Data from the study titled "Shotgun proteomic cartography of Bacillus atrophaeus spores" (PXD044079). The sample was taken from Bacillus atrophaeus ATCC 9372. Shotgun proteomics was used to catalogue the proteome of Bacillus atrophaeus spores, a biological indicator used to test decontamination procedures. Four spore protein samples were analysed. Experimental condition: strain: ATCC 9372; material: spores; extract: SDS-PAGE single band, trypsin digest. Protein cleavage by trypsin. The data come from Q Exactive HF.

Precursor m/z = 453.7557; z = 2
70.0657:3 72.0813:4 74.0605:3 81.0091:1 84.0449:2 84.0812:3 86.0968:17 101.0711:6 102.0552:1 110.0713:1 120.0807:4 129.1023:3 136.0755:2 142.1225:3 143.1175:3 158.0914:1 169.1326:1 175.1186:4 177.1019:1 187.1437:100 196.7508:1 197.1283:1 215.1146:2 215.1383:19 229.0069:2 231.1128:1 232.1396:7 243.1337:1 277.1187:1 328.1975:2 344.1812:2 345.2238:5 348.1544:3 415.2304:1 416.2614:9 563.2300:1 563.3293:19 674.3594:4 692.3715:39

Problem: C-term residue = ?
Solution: That is arginine (R).

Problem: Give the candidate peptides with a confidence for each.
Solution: TIEFAIGR
ID confidence: 99%

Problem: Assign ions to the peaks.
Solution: {"187.14": "a2", "692.37": "y6", "215.14": "b2", "563.33": "y5", "86.10": "imm L/I", "416.26": "y4", "232.14": "y2", "345.22": "y3", "674.36": "y6-18", "175.12": "y1", "120.08": "imm F", "74.06": "a1", "348.15": "int. EFA", "344.18": "b3", "328.20": "y3-17", "215.11": "y2-17", "84.04": "imm E-18", "243.13": "int. IE", "102.06": "imm E", "197.13": "b2-18", "277.12": "int. EF", "158.09": "y1-17"}

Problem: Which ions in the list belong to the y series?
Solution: y1, y2, y3, y4, y5 and y6.

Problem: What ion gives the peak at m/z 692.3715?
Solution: What appears at m/z 692.3715 is y6, namely the last 6 residues (EFAIGR), charge 1+.